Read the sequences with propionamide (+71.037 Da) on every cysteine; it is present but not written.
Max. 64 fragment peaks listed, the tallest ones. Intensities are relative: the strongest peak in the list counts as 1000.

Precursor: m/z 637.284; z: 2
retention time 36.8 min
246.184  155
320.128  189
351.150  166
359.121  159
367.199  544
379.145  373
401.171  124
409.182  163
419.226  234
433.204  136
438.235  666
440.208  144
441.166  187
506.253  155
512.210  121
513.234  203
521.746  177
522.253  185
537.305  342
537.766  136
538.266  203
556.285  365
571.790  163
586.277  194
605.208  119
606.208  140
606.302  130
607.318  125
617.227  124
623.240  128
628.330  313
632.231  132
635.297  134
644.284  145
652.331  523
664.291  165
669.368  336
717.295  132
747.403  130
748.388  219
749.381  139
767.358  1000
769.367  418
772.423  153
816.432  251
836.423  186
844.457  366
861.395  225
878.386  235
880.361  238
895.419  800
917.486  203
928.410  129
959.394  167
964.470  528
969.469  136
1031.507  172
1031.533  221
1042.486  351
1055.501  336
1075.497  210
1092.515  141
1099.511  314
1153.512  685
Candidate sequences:
- CGFQDDVAYGK, probability 99%
Molecular formula: C55H80N14O19S | Calculated mass: 1272.5445 Da | Explained intensity: 38% | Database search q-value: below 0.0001 | Protein: Unconventional myosin-Id (MYO1D, O94832) | Precursor neutral mass: 1272.553 Da
Interpreted peaks:
246.184  155 (unassigned)
320.128  189 (unassigned)
351.150  166 (a3)
359.121  159 (internal QDD)
367.199  544 (y3)
379.145  373 (b3)
401.171  124 (unassigned)
409.182  163 (unassigned)
419.226  234 (unassigned)
433.204  136 (unassigned)
438.235  666 (y4)
440.208  144 (unassigned)
441.166  187 (unassigned)
506.253  155 (unassigned)
512.210  121 (unassigned)
513.234  203 (y9-NH3^2)
521.746  177 (y9^2)
522.253  185 (y9^2 isotope)
537.305  342 (y5)
537.766  136 (unassigned)
538.266  203 (unassigned)
556.285  365 (unassigned)
571.790  163 (unassigned)
586.277  194 (unassigned)
605.208  119 (b5-NH3)
606.208  140 (unassigned)
606.302  130 (unassigned)
607.318  125 (unassigned)
617.227  124 (unassigned)
623.240  128 (unassigned)
628.330  313 (unassigned)
632.231  132 (unassigned)
635.297  134 (unassigned)
644.284  145 (unassigned)
652.331  523 (y6)
664.291  165 (unassigned)
669.368  336 (unassigned)
717.295  132 (unassigned)
747.403  130 (unassigned)
748.388  219 (unassigned)
749.381  139 (unassigned)
767.358  1000 (y7)
769.367  418 (unassigned)
772.423  153 (unassigned)
816.432  251 (unassigned)
836.423  186 (unassigned)
844.457  366 (unassigned)
861.395  225 (unassigned)
878.386  235 (y8-NH3)
880.361  238 (unassigned)
895.419  800 (y8)
917.486  203 (unassigned)
928.410  129 (unassigned)
959.394  167 (unassigned)
964.470  528 (unassigned)
969.469  136 (unassigned)
1031.507  172 (unassigned)
1031.533  221 (unassigned)
1042.486  351 (y9)
1055.501  336 (unassigned)
1075.497  210 (unassigned)
1092.515  141 (unassigned)
1099.511  314 (y10)
1153.512  685 (unassigned)

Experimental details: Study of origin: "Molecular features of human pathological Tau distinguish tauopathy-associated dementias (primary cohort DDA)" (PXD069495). Organism(s): Homo sapiens. Recorded for this sample: material: cerebral cortex; clinical group: chronic traumatic encephalopathy; extract: sarkosyl-insoluble fraction. Protein cleavage by trypsin. Analysis was carried out on timsTOF Pro.